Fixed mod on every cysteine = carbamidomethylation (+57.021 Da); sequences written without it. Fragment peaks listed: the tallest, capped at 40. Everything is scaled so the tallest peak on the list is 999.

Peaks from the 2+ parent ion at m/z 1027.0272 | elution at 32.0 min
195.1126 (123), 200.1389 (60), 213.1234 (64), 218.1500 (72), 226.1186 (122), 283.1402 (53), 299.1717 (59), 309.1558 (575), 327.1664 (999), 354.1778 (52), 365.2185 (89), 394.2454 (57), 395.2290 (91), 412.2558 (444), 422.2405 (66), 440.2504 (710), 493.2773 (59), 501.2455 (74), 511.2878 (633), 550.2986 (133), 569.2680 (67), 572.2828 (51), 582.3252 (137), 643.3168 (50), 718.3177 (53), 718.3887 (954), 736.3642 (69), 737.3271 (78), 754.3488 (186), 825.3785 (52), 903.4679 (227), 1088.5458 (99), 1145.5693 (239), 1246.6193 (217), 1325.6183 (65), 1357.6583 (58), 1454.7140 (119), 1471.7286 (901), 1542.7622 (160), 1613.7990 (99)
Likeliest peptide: [Delta:H(2)C(2)]-VSNIAAPQTGGQGQPAGGAFAK - 90%
PTMs: an acetaldehyde adduct on the N-terminus | Share of listed intensity explained: 92% | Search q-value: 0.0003 | Protein match: Hypothetical lipoprotein (Fjoh_0248, A5FND4) | Residues: 37-58 | Protein's organism: Flavobacterium johnsoniae | Order not fixed by the main ion series: V1-S2, P7-Q8, G11-Q12, G13-Q14, P15-A16, G18-A19, A21-K22
Labelled peaks: 327.1664 -> b3, 718.3887 -> y8, 1471.7286 -> y16, 440.2504 -> b4, 511.2878 -> b5, 309.1558 -> b3-H2O, 412.2558 -> a4, 1145.5693 -> y13, 903.4679 -> y10, 1246.6193 -> y14, 1542.7622 -> y17, 582.3252 -> b6, 550.2986 -> y6, 195.1126 -> b2-H2O, 226.1186 -> internal PQ, 1454.7140 -> y16-NH3, 1613.7990 -> y18, 1088.5458 -> y12, 365.2185 -> y3, 501.2455 -> internal PAGGAF, 218.1500 -> y2, 736.3642 -> y16++, 569.2680 -> internal PQTGGQ, 422.2405 -> b4-H2O, 213.1234 -> b2, 200.1389 -> y2-H2O, 299.1717 -> a3, 493.2773 -> y5, 1357.6583 -> y15-NH3, 283.1402 -> internal GQP, 354.1778 -> internal GQPA

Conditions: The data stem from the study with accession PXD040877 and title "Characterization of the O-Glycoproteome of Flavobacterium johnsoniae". Biological source: Flavobacterium johnsoniae UW101. Sample details: strain: UW101; extract: SDS-PAGE gel bands, trypsin digest. enzyme=trypsin. Spectra were acquired on Orbitrap Fusion Lumos.